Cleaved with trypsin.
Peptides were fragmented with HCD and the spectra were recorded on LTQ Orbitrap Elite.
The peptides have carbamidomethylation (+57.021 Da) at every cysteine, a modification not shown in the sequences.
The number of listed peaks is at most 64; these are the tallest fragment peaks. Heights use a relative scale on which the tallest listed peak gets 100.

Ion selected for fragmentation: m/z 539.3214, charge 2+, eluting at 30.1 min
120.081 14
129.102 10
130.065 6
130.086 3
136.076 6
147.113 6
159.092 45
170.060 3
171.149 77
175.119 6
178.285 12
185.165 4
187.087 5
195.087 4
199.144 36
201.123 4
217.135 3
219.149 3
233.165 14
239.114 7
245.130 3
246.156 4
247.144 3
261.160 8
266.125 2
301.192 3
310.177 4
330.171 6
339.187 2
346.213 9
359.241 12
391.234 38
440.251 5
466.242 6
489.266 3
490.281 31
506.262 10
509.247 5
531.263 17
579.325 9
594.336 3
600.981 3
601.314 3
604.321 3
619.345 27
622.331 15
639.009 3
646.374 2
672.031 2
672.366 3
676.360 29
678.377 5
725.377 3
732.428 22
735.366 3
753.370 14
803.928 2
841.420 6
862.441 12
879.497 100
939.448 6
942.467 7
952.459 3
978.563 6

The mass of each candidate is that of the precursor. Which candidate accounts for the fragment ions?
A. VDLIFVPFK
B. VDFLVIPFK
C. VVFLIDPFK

Choice C, VVFLIDPFK.

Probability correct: 0.99
Peak labels: 147.113 -> y1 | 391.234 -> y3 | 506.262 -> y4 | 619.345 -> y5 | 310.177 -> y5²⁺ | 732.428 -> y6 | 879.497 -> y7 | 440.251 -> y7²⁺ | 978.563 -> y8 | 199.144 -> b2 | 346.213 -> b3 | 129.102 -> y1-H2O | 130.086 -> y1-NH3 | 171.149 -> a2 | 217.135 -> int(PF-CO) | 219.149 -> int(VF-CO) | 233.165 -> int(FL-CO) | 245.130 -> int(PF) | 247.144 -> int(VF) | 261.160 -> int(FL) | 120.081 -> Imm-F